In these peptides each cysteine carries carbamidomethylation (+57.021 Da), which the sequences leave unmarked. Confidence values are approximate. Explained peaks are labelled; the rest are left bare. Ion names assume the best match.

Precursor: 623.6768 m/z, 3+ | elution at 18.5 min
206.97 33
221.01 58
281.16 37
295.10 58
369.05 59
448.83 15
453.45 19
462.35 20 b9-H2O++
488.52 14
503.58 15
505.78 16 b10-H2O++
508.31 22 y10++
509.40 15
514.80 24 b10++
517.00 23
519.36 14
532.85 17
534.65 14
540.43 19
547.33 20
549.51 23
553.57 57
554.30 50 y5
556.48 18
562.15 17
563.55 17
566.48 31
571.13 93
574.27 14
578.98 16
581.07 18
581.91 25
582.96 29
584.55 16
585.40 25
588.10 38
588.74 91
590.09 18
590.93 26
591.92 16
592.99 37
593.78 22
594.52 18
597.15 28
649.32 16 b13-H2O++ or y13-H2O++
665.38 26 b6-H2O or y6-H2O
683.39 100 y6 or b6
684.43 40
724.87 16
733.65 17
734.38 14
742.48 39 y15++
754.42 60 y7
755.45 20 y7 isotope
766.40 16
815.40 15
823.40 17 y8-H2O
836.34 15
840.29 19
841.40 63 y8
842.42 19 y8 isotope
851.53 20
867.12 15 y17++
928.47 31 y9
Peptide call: K(+8.01)K(+8.01)LPAENGSSSAETLNAK(+8.01) [99%]
PTMs: a heavy SILAC label on K1, a heavy SILAC label on K2 and a heavy SILAC label on K18 | Formula: C59[13C]18H133N17[15N]6O29 | Intensity explained: 29% | Bonds covered: 7 of 17 | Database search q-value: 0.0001 | From protein: Myosin light chain kinase, smooth muscle (MYLK, Q15746) | Position in protein: 989-1006 | Organism: Homo sapiens | Observed mass: 1868.009 Da | Order not shown by the fragments: K2-L3, P4-G8, A12-E13, T14-K18

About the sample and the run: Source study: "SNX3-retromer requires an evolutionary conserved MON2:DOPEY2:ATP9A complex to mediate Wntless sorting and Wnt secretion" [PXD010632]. This one is from Homo sapiens. The study identifies interaction partners of the retromer-associated sorting nexin SNX3 in human cells to understand how SNX3-retromer sorts the Wnt chaperone Wntless. GFP, GFP-SNX3 and GFP-SNX12 expressing RPE-1 cells were SILAC-labelled, immunoisolated with GFP traps, pooled and analysed together in one multiplexed LC-MS/MS dataset. The sample: strain: RPE-1; material: cell lysate; extract: GFP nanotrap immunoprecipitation; silac channels: GFP (light), GFP-SNX3 (medium), GFP-SNX12 (heavy). Proteins were proteolysed with trypsin. Acquisition: CID on LTQ Orbitrap Velos. MS2 resolution: low (0.5 m/z tolerance).